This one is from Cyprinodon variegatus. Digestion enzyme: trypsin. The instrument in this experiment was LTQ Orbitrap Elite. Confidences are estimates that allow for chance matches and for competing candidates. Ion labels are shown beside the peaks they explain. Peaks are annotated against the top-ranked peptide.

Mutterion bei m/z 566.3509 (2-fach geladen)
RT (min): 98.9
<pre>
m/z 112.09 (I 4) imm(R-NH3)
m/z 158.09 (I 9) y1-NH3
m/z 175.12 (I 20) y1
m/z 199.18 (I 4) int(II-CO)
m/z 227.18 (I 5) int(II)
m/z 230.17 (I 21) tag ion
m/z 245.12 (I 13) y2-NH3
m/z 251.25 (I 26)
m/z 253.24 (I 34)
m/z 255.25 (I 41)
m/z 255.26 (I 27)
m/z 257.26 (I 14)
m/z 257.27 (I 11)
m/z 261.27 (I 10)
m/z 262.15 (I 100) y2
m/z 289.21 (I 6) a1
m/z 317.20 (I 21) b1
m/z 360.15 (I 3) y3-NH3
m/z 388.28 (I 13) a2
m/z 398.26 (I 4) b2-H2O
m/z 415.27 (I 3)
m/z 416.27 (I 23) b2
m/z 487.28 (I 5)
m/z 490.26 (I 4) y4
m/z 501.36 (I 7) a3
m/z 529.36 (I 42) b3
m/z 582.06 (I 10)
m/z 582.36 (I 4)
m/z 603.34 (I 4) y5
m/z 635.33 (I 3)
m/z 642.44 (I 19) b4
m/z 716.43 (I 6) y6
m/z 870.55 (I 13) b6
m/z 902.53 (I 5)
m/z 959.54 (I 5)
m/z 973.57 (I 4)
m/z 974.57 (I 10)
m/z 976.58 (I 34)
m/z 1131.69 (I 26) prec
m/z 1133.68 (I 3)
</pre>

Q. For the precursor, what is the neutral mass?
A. Take the m/z, subtract 1.00728, multiply what remains by 2, and you get 1130.687 Da.

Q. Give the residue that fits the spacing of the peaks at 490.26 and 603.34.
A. The peaks are 113.08 apart, matching leucine or isoleucine (L/I) with residue mass 113.08.

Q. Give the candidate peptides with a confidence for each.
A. [+229.1629]-SVIILDSR
Conf.: confident, 99%
Next best: none in contention

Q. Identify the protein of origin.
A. Medium-chain acyl-CoA ligase ACSF2, mitochondrial (A0A3Q2E2I4), residues 213 to 220.

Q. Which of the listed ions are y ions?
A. y1, y2, y4, y5 and y6.